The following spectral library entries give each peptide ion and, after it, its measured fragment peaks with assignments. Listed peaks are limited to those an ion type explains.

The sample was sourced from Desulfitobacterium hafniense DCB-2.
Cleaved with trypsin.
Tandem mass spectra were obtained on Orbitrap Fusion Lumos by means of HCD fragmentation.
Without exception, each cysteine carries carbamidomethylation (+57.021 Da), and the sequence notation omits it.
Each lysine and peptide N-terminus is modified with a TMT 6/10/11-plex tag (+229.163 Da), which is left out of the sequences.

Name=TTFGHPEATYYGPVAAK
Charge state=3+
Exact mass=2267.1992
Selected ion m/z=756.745
picco 110.072 int. 49 (imm. H)
picco 136.077 int. 14 (imm. Y)
picco 155.082 int. 10 (int GP)
picco 169.135 int. 22 (int PV-CO)
picco 197.130 int. 6 (int PV)
picco 199.109 int. 21 (int PE-CO)
picco 227.104 int. 36 (int PE)
picco 230.172 int. 57 (cleaved tag)
picco 235.121 int. 12 (int HP)
picco 254.151 int. 7 (int GPV)
picco 268.167 int. 4 (int PVA)
picco 298.142 int. 37 (int PEA)
picco 318.148 int. 4 (int YGP)
picco 331.220 int. 12 (b1)
picco 376.278 int. 56 (y1)
picco 387.214 int. 32 (b5²⁺)
picco 399.190 int. 10 (int PEAT)
picco 414.257 int. 5 (b2-H2O)
picco 432.269 int. 16 (b2)
picco 435.740 int. 11 (b6²⁺)
picco 447.316 int. 42 (y2)
picco 500.262 int. 35 (b7²⁺)
picco 518.354 int. 72 (y3)
picco 535.781 int. 33 (b8²⁺)
picco 551.343 int. 11 (a3)
picco 561.327 int. 7 (b3-H2O)
picco 577.299 int. 50 (b9-H2O²⁺)
picco 579.338 int. 17 (b3)
picco 586.305 int. 14 (b9²⁺)
picco 617.422 int. 17 (y4)
picco 636.360 int. 95 (b4)
picco 667.837 int. 6 (b10²⁺)
picco 714.476 int. 38 (y5)
picco 745.424 int. 67 (a5)
picco 771.498 int. 67 (y6)
picco 773.419 int. 100 (b5)
picco 836.940 int. 4 (y14-NH3²⁺)
picco 934.562 int. 36 (y7)
picco 1070.555 int. 5 (b8)
picco 1097.625 int. 14 (y8)
picco 1153.591 int. 6 (b9-H2O)
picco 1171.606 int. 5 (b9)
picco 1198.676 int. 5 (y9)
Assignment confidence: very strong

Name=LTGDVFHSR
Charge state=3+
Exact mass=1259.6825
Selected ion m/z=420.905
picco 110.072 int. 27 (imm. H)
picco 112.088 int. 1 (imm. R-NH3)
picco 120.082 int. 44 (imm. F)
picco 157.109 int. 1 (y1-H2O)
picco 158.094 int. 4 (y1-NH3)
picco 175.120 int. 19 (y1)
picco 191.105 int. 4 (y3-H2O²⁺)
picco 197.105 int. 1 (int HS-CO)
picco 200.110 int. 17 (y3²⁺)
picco 225.100 int. 7 (int HS)
picco 230.172 int. 19 (cleaved tag)
picco 244.142 int. 1 (y2-H2O)
picco 245.126 int. 4 (y2-NH3)
picco 257.141 int. 5 (int FH-CO)
picco 262.153 int. 28 (y2)
picco 273.644 int. 4 (y4²⁺)
picco 274.105 int. 2 (int TGD)
picco 285.137 int. 14 (int FH)
picco 315.262 int. 9 (a1)
picco 343.257 int. 16 (b1)
picco 372.169 int. 2 (int FHS)
picco 381.202 int. 5 (y3-H2O)
picco 382.186 int. 7 (y3-NH3)
picco 384.206 int. 1 (int VFH)
picco 399.212 int. 37 (y3)
picco 416.310 int. 2 (a2)
picco 426.294 int. 3 (b2-H2O)
picco 444.305 int. 10 (b2)
picco 473.332 int. 1 (a3)
picco 483.316 int. 1 (b3-H2O)
picco 501.327 int. 17 (b3)
picco 528.270 int. 2 (y4-H2O)
picco 529.255 int. 3 (y4-NH3)
picco 546.282 int. 26 (y4)
picco 598.343 int. 2 (b4-H2O)
picco 616.354 int. 100 (b4)
picco 645.350 int. 4 (y5)
picco 687.428 int. 4 (a5)
picco 715.423 int. 8 (b5)
picco 817.399 int. 2 (y7)
picco 834.496 int. 1 (a6)
picco 862.492 int. 1 (b6)
picco 918.446 int. 2 (y8)
Assignment confidence: very strong

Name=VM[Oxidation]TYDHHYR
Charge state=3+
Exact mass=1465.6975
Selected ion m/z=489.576
picco 110.072 int. 100 (imm. H)
picco 112.088 int. 2 (imm. R-NH3)
picco 136.077 int. 56 (imm. Y)
picco 158.093 int. 6 (y1-NH3)
picco 175.120 int. 38 (y1)
picco 225.100 int. 5 (int DH-CO)
picco 230.172 int. 21 (cleaved tag)
picco 238.126 int. 29 (y3²⁺)
picco 247.132 int. 5 (int HH-CO)
picco 253.095 int. 6 (int DH)
picco 273.136 int. 9 (int HY-CO)
picco 275.127 int. 10 (int HH)
picco 279.100 int. 3 (int YD)
picco 301.132 int. 12 (int HY)
picco 301.246 int. 51 (a1)
picco 306.656 int. 36 (y4²⁺)
picco 321.158 int. 9 (y2-NH3)
picco 329.241 int. 35 (b1)
picco 338.185 int. 50 (y2)
picco 364.169 int. 4 (y5²⁺)
picco 390.154 int. 4 (int DHH)
picco 412.279 int. 20 (b2-CH4SO)
picco 436.697 int. 4 (y6-H2O²⁺)
picco 445.702 int. 4 (y6²⁺)
picco 446.204 int. 4 (y6²⁺ M+1)
picco 458.218 int. 14 (y3-NH3)
picco 468.244 int. 10 (parent-CH4SO³⁺)
picco 468.578 int. 14 (parent-CH4SO³⁺ M+1)
picco 475.244 int. 81 (y3)
picco 476.277 int. 16 (b2)
picco 487.714 int. 2 (y7-NH3²⁺)
picco 513.327 int. 25 (b3-CH4SO)
picco 549.331 int. 6 (a3)
picco 577.326 int. 10 (b3)
picco 595.277 int. 4 (y4-NH3)
picco 612.304 int. 38 (y4)
picco 676.391 int. 6 (b4-CH4SO)
picco 709.318 int. 2 (y5-H2O)
picco 710.308 int. 2 (y5-NH3)
picco 727.331 int. 19 (y5)
picco 740.391 int. 2 (b4)
picco 791.418 int. 54 (b5-CH4SO)
picco 855.417 int. 8 (b5)
picco 872.385 int. 3 (y6-H2O)
picco 890.395 int. 6 (y6)
picco 928.478 int. 4 (b6-CH4SO)
picco 991.441 int. 5 (y7)
picco 1074.480 int. 6 (y8-CH4SO)
Assignment confidence: very strong

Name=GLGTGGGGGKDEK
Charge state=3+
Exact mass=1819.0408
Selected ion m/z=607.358
picco 230.172 int. 100 (cleaved tag)
picco 259.198 int. 7 (a1)
picco 287.194 int. 29 (b1)
picco 372.284 int. 23 (a2)
picco 376.279 int. 24 (y1)
picco 400.279 int. 19 (b2)
picco 457.301 int. 15 (b3)
picco 487.312 int. 4 (y2-H2O)
picco 505.323 int. 52 (y2)
picco 530.355 int. 7 (a4)
picco 558.349 int. 11 (b4)
picco 574.844 int. 4 (y7²⁺)
picco 575.344 int. 5 (y7²⁺ M+1)
picco 600.864 int. 5 (b10²⁺)
picco 601.360 int. 6 (parent-H2O³⁺)
picco 603.352 int. 5 (y8²⁺)
picco 603.854 int. 5 (y8²⁺ M+1)
picco 615.372 int. 6 (b5)
picco 620.350 int. 12 (y3)
picco 631.864 int. 13 (y9²⁺)
picco 658.378 int. 24 (b11²⁺)
picco 658.879 int. 37 (b11²⁺ M+1)
picco 672.393 int. 7 (b6)
picco 682.388 int. 9 (y10²⁺)
picco 682.890 int. 10 (y10²⁺ M+1)
picco 710.899 int. 24 (y11²⁺)
picco 711.401 int. 32 (b7-H2O)
picco 722.899 int. 6 (b12²⁺)
picco 729.415 int. 6 (b7)
picco 767.441 int. 8 (y12²⁺)
picco 786.437 int. 6 (b8)
picco 843.459 int. 5 (b9)
picco 1262.717 int. 4 (y9)
Assignment confidence: very strong